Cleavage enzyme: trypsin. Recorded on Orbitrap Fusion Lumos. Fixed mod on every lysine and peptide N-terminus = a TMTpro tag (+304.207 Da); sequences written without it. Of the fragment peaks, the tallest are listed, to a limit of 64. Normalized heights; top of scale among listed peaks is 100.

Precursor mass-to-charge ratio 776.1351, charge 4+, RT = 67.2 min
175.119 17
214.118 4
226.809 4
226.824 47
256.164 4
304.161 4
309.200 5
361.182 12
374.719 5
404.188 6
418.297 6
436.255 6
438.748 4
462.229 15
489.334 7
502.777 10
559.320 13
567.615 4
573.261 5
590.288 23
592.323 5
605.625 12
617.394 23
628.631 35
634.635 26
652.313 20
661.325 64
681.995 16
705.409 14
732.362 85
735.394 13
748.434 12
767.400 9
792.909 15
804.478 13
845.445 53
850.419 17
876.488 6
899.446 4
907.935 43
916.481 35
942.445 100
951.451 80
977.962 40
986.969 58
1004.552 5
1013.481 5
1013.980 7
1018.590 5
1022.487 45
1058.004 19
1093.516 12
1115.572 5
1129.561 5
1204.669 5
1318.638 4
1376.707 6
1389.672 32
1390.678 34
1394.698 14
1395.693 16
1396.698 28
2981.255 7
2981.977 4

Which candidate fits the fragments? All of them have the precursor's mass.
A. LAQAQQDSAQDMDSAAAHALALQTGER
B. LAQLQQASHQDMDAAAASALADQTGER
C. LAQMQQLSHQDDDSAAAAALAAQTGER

C fits best.

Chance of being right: 99%
Explained peaks:
ion	m/z
y1	175.119
internal-AAA	214.118
internal-AAL	256.164
y2	304.161
y3	361.182
b1	418.297
y4	462.229
b2	489.334
y5-NH3	573.261
y5	590.288
b3	617.394
y6	661.325
y7	732.362
b10^2+	735.394
b4	748.434
b11^2+	792.909
y8	845.445
b12^2+	850.419
b5	876.488
b13^2+	907.935
y9	916.481
b14-H2O^2+	942.445
b14^2+	951.451
b15-H2O^2+	977.962
b15^2+	986.969
b6	1004.552
b16-H2O^2+	1013.481
b16-NH3^2+	1013.980
b16^2+	1022.487
b17^2+	1058.004
b18^2+	1093.516
b8	1204.669
b25-H2O^2+	1390.678